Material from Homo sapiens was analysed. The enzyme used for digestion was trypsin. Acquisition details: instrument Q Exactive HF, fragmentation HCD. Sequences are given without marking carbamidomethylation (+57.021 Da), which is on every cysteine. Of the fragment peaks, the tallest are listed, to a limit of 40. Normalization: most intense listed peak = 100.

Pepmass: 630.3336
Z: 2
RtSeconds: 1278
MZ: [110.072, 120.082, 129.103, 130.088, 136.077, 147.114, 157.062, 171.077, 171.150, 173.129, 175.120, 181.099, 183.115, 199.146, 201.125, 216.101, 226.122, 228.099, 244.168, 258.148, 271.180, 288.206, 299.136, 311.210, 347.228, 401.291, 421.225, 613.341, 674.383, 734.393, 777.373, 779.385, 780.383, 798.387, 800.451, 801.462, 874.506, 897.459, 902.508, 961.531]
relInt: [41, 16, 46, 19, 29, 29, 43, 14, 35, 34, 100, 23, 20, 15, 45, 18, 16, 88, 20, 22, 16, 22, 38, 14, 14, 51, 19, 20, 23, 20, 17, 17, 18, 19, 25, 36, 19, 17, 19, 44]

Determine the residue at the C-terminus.
K = lysine.

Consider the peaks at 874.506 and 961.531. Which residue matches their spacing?
With a residue mass of 87.032, serine (S) matches the gap of 87.025.

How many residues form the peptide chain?
12 residues in total.

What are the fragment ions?
m/z 129.103: y1-H2O
m/z 130.088: y1-NH3
m/z 147.114: y1
m/z 157.062: b1
m/z 228.099: b2
m/z 299.136: b3
m/z 347.228: y3
m/z 674.383: y6
m/z 874.506: y8
m/z 961.531: y9

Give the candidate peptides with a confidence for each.
[Formyl]-QAASSLQQASLK (prob. 0.90)

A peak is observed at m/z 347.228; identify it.
m/z 347.228: y3, the last 3 residues (SLK), charge 1+.

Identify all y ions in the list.
y1, y3, y6, y8 and y9.